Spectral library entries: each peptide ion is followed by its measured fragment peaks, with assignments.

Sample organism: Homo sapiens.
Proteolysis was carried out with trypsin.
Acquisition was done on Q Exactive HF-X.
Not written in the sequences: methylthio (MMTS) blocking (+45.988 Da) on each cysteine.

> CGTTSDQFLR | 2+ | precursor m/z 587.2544
- 113.071,8
- 120.081,28 (Imm-F)
- 122.009,10 (a1)
- 129.102,5
- 131.082,13
- 142.745,5
- 143.082,6
- 159.076,21
- 173.128,9
- 173.348,5
- 175.119,29 (y1)
- 179.030,5 (a2)
- 185.092,15
- 188.195,5
- 203.102,5
- 207.025,14 (b2)
- 210.087,10
- 212.103,6
- 226.156,67
- 228.098,27
- 246.107,8
- 247.111,19
- 262.068,11
- 263.102,7
- 271.140,7
- 272.121,5
- 274.186,8
- 281.123,7
- 288.075,5
- 288.202,9 (y2)
- 290.062,8 (b3-18)
- 299.135,20
- 306.455,6
- 308.073,6 (b3)
- 317.145,11
- 361.152,11
- 388.184,7
- 435.270,5 (y3)
- 444.293,10
- 453.228,8
- 464.713,7
- 466.236,21
- 494.751,5
- 503.749,6 (y9-18^2+)
- 504.254,7 (y9-18^2+ isotope)
- 515.329,21
- 560.733,5
- 563.330,22 (y4)
- 616.377,57
- 678.354,22 (y5)
- 729.459,22
- 730.450,7
- 765.386,64 (y6)
- 786.482,100
- 857.519,58
- 866.438,42 (y7)
- 912.350,12
- 928.568,11
- 967.477,7 (y8)
- 1015.589,12
Confidence: 0.99

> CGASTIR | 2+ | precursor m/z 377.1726
- 101.071,13 (int. GA-28)
- 103.033,9
- 110.071,25
- 112.039,7
- 112.087,11 (Imm-R-17)
- 113.071,7
- 115.087,12
- 116.071,19
- 120.081,8
- 122.009,53 (a1)
- 129.066,8 (int. GA)
- 129.102,31
- 130.086,17
- 130.097,6
- 131.027,32
- 131.082,5 (int. AS-28)
- 136.076,20
- 141.066,4 (int. AS-18)
- 141.102,4
- 143.081,7
- 147.113,15
- 156.113,17
- 158.092,29 (y1-17)
- 159.022,25
- 159.076,4 (int. AS)
- 159.093,5
- 161.092,5 (int. ST-28)
- 162.004,11
- 169.133,6
- 171.076,9 (int. ST-18)
- 173.128,13
- 175.119,100 (y1)
- 179.030,16 (a2)
- 182.065,4
- 183.076,4
- 185.038,5
- 187.144,25 (int. TI-28)
- 189.087,7 (int. ST)
- 189.998,8
- 197.128,6 (int. TI-18)
- 198.087,5 (int. GAS-18)
- 204.134,6
- 207.025,31 (b2)
- 215.139,7 (int. TI)
- 216.098,4 (int. GAS)
- 224.102,4
- 226.119,5
- 227.993,4
- 228.020,5
- 242.113,11
- 271.175,24 (y2-17)
- 272.174,4
- 281.125,6
- 284.160,5
- 288.203,21 (y2)
- 299.136,7
- 372.224,4 (y3-17)
- 389.251,20 (y3)
- 440.263,5
- 458.273,4 (y4-18)
- 476.283,38 (y4)
- 486.269,4
- 547.320,13 (y5)
- 604.341,9 (y6)
Confidence: 0.99

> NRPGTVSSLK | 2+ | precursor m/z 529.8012
- 110.071,9
- 129.102,65 (y1-18)
- 130.076,7
- 130.086,63 (y1-17)
- 134.634,5
- 147.100,7
- 147.113,100 (y1)
- 158.092,7
- 172.071,12
- 173.127,5
- 175.119,44
- 199.142,5
- 227.355,36
- 229.128,15
- 242.148,7
- 242.183,5
- 244.166,24
- 254.124,24 (b2-17)
- 257.160,6
- 260.197,25 (y2)
- 271.150,28 (b2)
- 284.196,5
- 285.155,14
- 302.790,5
- 304.167,7 (b6-18^2+)
- 313.176,5 (b6^2+)
- 317.220,6
- 331.195,20
- 342.210,6
- 347.229,13 (y3)
- 347.684,6 (b7-18^2+)
- 356.193,6
- 381.210,5
- 382.194,8
- 391.203,11 (b8-18^2+)
- 434.258,11 (y4)
- 472.849,5
- 511.787,7
- 512.299,15
- 513.291,17
- 520.793,9 (precursor-18^2+)
- 521.292,22 (precursor-17^2+)
- 521.782,8
- 526.270,12 (b5)
- 597.343,15 (a6)
- 625.338,18 (b6)
- 684.374,7 (a7)
- 694.357,12 (b7-18)
- 712.368,15 (b7)
- 769.389,6
- 771.414,29 (y8-17)
- 772.401,7
- 781.395,29 (b8-18)
- 788.452,29 (y8)
- 799.405,58 (b8)
- 884.491,52 (a9)
- 894.481,6 (b9-18)
- 912.488,35 (b9)
- 930.513,7
Confidence: 0.99

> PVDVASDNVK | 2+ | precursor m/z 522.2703
- 101.071,5
- 110.072,11
- 120.081,8
- 129.066,3
- 129.103,53 (y1-18)
- 130.087,29 (y1-17)
- 131.082,4
- 136.076,6
- 141.102,3
- 147.113,72 (y1)
- 159.077,5
- 159.113,7
- 169.098,5
- 169.134,43 (a2)
- 175.120,18
- 187.108,4
- 196.145,3
- 197.129,15 (b2)
- 199.107,3
- 201.124,3
- 214.155,4
- 226.119,3
- 227.103,4
- 228.049,3
- 228.076,9
- 228.135,6
- 233.164,3
- 235.108,36
- 240.134,9
- 242.187,14
- 260.197,100
- 261.157,5
- 262.141,4
- 263.103,74
- 282.182,3
- 296.109,7
- 304.162,7
- 312.155,12 (b3)
- 360.225,5 (y3)
- 375.224,6
- 376.189,6
- 384.226,5
- 388.147,3 (int. ASDN)
- 393.229,3
- 407.266,16
- 428.287,25
- 504.275,6
- 505.269,8
- 514.255,5
- 539.322,4
- 562.287,6 (y5)
- 633.319,10 (y6)
- 657.392,13
- 713.373,3
- 732.389,6 (y7)
- 733.376,3
- 741.371,5
- 768.427,9
- 785.459,8
- 802.432,3
- 847.414,19 (y8)
- 874.377,3
- 888.428,5
- 946.486,6 (y9)
Confidence: 0.99